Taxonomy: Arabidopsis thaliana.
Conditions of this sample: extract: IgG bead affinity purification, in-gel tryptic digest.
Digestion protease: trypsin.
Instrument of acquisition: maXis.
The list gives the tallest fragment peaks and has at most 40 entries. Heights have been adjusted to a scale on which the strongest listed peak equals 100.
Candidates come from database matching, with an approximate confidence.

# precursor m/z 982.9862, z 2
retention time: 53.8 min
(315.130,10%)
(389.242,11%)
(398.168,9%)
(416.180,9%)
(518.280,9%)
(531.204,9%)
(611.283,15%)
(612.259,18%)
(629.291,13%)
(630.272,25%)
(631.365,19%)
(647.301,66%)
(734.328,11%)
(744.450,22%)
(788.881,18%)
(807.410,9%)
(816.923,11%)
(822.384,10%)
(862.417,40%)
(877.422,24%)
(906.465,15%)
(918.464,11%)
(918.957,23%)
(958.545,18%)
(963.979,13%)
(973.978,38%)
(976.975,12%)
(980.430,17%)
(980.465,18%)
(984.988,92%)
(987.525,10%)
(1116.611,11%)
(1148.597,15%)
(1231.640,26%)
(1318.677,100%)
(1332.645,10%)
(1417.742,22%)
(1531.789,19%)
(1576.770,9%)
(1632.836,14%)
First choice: SSSATNVSDSADVILELEK
P(correct): 0.99
Molecular formula: C81H137N21O35
Monoisotopic mass: 1963.9586 Da
Precursor mass error: -0.4 ppm
Intensity explained: 54%
Backbone bonds with an ion: 11 of 18
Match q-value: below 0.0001
Residues the ladder does not order: S1-A4, S10-A11, D12-V13, L17-K19
Fragment matches:
  389.242 y3
  518.280 y4
  631.365 y5
  744.450 y6
  958.545 y8
  1116.611 y10
  1231.640 y11
  1318.677 y12
  1417.742 y13
  1531.789 y14
  1632.836 y15
  816.923 y15^2
  647.301 b7
  734.328 b8
  315.130 b4-H2O
  416.180 b5-H2O
  531.204 b6-NH3
  629.291 b7-H2O
  630.272 b7-NH3
  973.978 prec-H2O^2